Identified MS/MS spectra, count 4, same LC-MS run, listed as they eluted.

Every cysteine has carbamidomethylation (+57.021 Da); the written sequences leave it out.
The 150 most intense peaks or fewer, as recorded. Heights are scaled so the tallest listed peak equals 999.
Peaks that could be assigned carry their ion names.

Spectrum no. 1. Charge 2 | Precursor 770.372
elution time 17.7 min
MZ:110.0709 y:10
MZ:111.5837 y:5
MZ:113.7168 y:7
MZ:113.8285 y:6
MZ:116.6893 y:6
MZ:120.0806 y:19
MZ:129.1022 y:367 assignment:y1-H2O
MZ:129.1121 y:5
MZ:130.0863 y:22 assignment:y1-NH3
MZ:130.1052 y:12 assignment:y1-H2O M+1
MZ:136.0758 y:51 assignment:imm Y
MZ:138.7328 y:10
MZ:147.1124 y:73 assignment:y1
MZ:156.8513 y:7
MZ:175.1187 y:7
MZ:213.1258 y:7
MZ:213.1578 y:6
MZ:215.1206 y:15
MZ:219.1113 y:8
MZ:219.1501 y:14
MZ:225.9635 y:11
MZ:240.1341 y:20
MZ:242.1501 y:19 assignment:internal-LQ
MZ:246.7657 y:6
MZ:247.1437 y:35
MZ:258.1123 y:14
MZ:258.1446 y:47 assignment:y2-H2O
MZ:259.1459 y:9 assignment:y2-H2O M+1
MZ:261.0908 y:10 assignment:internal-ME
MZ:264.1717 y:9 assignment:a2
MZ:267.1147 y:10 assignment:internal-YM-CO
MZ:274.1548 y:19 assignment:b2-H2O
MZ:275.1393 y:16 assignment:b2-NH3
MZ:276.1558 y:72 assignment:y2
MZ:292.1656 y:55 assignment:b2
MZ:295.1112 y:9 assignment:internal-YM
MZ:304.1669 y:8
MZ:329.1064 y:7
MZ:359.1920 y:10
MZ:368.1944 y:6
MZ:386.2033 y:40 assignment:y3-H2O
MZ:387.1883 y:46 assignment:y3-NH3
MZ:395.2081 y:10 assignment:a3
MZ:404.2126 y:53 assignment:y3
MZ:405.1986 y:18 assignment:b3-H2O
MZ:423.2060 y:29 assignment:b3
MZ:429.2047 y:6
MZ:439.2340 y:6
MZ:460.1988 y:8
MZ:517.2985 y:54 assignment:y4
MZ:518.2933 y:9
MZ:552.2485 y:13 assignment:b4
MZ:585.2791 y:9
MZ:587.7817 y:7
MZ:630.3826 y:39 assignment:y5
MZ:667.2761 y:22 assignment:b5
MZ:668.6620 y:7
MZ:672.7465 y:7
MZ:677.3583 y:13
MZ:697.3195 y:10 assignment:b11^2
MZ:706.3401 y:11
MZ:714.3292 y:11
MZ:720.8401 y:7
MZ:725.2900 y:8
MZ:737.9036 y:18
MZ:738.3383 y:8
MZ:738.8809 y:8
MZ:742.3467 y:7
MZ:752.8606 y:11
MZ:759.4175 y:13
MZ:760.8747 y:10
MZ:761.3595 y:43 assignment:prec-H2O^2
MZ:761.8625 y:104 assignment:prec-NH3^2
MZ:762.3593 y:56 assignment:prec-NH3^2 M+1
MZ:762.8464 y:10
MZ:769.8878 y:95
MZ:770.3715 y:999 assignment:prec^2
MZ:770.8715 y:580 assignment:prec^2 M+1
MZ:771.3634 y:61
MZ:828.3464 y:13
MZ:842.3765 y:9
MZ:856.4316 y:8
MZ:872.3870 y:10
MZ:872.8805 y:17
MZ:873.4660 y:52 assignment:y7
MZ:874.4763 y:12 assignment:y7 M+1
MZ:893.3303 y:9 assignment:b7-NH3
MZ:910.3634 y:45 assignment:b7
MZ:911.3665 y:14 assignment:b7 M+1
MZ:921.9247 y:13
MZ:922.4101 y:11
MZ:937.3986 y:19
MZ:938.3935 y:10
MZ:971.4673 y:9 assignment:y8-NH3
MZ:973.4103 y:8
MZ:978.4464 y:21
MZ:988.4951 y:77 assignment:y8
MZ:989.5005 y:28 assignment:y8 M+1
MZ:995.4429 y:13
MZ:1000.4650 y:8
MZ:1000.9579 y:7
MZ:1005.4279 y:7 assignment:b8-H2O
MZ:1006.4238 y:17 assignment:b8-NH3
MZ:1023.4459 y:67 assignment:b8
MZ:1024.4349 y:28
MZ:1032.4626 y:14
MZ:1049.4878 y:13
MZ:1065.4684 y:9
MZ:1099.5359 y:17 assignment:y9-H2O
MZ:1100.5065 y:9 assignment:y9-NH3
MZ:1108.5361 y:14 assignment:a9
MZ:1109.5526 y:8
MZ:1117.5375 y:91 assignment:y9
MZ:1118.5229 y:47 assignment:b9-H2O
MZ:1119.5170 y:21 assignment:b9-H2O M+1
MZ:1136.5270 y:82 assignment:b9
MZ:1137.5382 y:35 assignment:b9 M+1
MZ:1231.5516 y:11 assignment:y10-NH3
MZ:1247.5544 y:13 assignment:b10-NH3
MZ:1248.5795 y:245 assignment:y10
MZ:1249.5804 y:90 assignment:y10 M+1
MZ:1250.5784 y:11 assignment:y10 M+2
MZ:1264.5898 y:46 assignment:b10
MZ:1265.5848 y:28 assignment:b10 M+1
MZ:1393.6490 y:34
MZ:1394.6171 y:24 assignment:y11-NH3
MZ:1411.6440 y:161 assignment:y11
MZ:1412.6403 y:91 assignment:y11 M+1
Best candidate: KYMEDNELLQEK (confident)
Precursor neutral mass: 1538.729 Da

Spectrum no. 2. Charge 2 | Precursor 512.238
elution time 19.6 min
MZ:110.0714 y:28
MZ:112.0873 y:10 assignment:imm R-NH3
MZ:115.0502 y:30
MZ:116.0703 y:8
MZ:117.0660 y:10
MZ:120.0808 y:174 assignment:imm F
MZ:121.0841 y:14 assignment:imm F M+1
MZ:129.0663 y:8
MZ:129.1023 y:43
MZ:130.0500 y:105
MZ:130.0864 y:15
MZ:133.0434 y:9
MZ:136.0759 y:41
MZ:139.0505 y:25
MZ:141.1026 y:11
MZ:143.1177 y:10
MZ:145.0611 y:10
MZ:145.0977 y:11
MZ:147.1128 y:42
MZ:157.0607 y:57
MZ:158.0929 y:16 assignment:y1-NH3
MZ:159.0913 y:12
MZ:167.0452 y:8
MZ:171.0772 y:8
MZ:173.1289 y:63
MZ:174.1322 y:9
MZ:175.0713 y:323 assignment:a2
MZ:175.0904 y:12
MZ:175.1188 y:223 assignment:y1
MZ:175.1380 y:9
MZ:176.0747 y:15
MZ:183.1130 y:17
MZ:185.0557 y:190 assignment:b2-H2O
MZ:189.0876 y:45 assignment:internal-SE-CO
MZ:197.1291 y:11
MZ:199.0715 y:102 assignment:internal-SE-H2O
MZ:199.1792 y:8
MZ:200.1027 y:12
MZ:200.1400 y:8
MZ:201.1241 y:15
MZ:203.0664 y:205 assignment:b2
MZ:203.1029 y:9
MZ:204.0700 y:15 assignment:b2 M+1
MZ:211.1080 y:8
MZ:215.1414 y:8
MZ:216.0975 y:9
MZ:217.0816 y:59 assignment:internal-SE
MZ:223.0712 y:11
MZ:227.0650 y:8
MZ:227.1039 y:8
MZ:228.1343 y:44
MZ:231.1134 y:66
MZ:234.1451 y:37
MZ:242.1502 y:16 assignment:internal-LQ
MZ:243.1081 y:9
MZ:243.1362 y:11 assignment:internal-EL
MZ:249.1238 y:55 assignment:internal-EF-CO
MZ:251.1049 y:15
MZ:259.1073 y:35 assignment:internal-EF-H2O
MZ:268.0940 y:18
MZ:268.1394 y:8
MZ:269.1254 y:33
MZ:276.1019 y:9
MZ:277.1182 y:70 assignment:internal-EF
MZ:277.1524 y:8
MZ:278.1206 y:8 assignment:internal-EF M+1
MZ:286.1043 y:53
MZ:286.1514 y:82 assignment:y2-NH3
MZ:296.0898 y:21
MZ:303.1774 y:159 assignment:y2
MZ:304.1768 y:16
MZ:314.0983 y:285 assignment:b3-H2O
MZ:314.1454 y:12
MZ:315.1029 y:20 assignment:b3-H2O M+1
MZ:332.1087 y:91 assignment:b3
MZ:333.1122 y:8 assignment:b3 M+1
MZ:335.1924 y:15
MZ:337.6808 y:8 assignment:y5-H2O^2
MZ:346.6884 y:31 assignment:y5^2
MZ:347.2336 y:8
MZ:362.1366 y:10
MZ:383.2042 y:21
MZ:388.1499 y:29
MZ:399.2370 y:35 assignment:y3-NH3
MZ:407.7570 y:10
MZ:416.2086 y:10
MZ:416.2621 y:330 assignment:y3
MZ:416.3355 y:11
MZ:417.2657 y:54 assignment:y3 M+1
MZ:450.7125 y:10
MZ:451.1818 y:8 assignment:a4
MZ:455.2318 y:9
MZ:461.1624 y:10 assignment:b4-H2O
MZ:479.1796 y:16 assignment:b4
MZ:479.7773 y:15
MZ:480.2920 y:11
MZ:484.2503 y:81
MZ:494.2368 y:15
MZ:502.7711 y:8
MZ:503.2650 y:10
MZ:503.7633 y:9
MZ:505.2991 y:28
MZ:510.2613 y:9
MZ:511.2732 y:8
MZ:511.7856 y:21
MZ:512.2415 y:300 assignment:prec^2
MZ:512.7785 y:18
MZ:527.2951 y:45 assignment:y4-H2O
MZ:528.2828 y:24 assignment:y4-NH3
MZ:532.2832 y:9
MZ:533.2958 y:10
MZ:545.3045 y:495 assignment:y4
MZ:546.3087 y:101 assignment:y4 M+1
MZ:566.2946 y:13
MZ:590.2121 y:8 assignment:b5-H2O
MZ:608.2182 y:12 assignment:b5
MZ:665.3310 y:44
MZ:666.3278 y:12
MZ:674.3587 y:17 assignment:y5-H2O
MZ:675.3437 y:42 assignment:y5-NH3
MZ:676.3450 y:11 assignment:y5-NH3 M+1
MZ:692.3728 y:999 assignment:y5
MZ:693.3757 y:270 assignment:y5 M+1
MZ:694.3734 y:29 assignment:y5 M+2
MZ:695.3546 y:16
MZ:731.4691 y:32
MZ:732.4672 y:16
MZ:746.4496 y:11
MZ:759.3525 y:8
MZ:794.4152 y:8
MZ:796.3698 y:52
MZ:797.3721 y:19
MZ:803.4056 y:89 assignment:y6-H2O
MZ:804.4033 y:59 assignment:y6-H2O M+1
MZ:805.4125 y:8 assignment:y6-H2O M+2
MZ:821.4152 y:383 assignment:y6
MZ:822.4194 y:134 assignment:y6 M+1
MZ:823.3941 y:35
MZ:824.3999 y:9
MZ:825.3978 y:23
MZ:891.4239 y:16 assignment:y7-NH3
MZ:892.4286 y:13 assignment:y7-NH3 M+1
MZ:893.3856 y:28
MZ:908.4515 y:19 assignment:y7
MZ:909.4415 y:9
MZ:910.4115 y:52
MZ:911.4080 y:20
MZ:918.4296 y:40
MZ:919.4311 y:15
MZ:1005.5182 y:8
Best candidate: DSEFELQR (confident)
Precursor neutral mass: 1022.461 Da
Likely also present: INMCGLTSK (2+), giving y1 147.1128, b2 228.1343, y2 234.1451, y3 335.1924, y5 505.2991, y6 665.3310, y7 796.3698, y8 910.4115

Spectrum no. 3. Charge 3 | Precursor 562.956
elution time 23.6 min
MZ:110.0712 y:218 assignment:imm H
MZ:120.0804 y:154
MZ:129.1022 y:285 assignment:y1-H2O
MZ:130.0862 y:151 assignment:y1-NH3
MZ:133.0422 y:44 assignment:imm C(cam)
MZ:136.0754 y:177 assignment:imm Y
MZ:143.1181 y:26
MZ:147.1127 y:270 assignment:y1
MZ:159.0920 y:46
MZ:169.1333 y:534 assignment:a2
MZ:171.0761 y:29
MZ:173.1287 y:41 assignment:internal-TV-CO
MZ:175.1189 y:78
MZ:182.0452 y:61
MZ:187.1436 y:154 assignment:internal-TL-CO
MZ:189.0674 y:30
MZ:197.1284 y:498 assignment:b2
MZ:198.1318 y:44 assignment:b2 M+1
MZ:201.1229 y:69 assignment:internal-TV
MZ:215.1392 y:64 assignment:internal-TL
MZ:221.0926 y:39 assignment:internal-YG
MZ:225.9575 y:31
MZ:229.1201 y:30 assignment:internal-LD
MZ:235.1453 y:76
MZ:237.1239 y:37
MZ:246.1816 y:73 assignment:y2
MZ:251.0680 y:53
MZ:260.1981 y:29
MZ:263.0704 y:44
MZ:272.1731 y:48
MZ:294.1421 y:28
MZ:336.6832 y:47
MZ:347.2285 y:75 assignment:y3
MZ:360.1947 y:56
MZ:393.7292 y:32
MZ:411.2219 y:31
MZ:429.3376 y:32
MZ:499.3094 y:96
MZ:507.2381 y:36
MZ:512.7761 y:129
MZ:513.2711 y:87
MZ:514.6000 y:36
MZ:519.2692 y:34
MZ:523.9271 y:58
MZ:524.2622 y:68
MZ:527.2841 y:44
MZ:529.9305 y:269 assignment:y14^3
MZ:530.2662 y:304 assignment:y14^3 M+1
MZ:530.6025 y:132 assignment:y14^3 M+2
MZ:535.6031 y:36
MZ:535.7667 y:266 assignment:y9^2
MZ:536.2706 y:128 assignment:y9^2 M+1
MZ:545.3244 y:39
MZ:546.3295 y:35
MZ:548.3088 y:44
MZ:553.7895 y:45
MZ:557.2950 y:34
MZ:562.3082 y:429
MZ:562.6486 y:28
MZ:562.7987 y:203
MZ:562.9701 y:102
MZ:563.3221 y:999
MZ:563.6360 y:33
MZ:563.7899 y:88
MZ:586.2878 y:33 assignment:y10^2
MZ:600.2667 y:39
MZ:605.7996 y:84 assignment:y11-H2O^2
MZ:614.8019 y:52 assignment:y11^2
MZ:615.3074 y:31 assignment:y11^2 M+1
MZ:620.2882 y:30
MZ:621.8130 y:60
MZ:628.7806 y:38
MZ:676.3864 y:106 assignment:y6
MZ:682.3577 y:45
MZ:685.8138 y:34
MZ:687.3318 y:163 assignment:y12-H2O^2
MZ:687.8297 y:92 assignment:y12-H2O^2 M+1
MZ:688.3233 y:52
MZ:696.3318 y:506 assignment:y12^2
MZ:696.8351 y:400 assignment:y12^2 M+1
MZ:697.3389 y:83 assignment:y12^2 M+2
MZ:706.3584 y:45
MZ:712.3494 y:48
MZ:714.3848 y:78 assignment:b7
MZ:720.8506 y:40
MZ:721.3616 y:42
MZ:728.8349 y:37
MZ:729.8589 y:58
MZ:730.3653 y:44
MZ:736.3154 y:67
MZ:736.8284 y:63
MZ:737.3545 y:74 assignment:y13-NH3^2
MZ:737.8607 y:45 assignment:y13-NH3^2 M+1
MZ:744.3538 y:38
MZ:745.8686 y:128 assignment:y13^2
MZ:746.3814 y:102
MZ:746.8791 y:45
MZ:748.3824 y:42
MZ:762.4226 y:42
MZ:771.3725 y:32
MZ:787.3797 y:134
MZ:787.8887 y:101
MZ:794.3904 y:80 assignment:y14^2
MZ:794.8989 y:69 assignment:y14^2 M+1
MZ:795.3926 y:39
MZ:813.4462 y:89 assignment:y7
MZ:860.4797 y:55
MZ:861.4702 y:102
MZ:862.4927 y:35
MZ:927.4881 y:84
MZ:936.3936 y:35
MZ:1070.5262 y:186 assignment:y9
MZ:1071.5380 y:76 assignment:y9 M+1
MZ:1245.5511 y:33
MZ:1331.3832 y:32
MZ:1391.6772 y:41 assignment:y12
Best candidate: VPVYGTPCHTLDTVK (confident)
Protein: EFR3 homolog A (S. cerevisiae) (F2P81_000103, A0A6A4TSB2); Organism: Scophthalmus maximus; Precursor neutral mass: 1685.846 Da

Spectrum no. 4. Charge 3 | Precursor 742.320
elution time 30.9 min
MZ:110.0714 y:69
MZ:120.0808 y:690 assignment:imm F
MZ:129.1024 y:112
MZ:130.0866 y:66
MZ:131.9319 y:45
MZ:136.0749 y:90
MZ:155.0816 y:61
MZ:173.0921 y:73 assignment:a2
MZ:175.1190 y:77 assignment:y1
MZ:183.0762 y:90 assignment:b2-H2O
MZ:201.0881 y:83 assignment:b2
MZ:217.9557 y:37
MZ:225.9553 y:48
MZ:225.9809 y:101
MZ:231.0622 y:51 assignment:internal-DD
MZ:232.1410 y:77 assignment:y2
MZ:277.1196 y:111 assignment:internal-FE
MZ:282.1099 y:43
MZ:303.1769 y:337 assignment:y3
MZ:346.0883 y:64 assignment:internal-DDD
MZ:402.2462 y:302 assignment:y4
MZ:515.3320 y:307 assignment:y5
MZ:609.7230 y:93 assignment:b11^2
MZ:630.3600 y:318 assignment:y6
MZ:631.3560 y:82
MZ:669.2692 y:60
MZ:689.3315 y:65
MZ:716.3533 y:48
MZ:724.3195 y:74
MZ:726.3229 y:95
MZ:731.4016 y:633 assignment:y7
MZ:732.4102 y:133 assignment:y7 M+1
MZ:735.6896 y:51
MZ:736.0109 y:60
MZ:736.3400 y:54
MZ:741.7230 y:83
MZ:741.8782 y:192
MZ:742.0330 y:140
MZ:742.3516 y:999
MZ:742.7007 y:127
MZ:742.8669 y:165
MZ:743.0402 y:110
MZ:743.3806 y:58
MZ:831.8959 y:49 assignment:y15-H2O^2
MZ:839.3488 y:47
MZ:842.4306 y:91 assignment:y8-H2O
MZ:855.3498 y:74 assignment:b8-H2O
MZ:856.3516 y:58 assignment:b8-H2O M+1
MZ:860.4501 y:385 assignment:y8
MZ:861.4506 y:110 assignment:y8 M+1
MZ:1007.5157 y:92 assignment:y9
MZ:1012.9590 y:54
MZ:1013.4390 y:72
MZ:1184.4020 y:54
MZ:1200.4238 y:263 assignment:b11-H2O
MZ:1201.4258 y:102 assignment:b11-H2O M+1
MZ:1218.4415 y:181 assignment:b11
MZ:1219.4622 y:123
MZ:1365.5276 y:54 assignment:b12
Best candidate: EADDNKAEDDDFETDLVAGR (confident)
Precursor neutral mass: 2223.938 Da

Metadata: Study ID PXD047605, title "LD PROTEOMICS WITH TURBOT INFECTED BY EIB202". Sample organism: Scophthalmus maximus. The sample: material: liver lipid droplets; time: 48 hours post-injection; treatment: PBS injection (control). Proteins were cut into peptides with trypsin. Spectra were recorded on Q Exactive HF using HCD fragmentation.